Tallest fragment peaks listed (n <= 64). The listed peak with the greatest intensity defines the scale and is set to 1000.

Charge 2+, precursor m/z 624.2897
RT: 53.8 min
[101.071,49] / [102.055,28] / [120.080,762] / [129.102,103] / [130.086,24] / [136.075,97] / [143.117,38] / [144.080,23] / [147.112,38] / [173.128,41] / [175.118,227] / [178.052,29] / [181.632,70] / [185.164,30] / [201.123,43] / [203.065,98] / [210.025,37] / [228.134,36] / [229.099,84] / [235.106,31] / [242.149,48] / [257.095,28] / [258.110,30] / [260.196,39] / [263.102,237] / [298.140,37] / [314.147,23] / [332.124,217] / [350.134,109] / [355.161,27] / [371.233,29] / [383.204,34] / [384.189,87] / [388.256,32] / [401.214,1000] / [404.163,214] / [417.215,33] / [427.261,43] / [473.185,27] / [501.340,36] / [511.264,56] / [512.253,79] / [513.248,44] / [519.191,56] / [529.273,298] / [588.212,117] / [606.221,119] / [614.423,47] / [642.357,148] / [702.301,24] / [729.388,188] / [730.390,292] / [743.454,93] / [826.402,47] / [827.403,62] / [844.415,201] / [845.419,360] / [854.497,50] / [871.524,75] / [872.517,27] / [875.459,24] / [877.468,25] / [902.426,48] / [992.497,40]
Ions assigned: Imm-Q 101.071 | Imm-E 102.055 | Imm-F 120.080 | internal SL-CO 173.128 | y1 175.118 | internal SL 201.123 | internal DS 203.065 | a2 229.099 | internal FD-CO 235.106 | internal LQ 242.149 | b2 257.095 | internal FD 263.102 | internal FDS-H2O 332.124 | internal FDS 350.134 | internal QPE 355.161 | y3-H2O 383.204 | y3-NH3 384.189 | y3 401.214 | b3 404.163 | y4-H2O 511.264 | b4 519.191 | y4 529.273 | b5-H2O 588.212 | b5 606.221 | y5 642.357 | y6 729.388 | y7-H2O 826.402 | y7 844.415
Top candidate: C[+39.9949]LFDSLQPER
Est. probability: 75%

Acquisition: The specimen is from Mus musculus. Sample details: material: keratinocytes; genotype: Cre-inducible TurboID-MAP3K1 transgenic. Digestion was done with trypsin. Recorded with HCD fragmentation (instrument: Orbitrap Eclipse).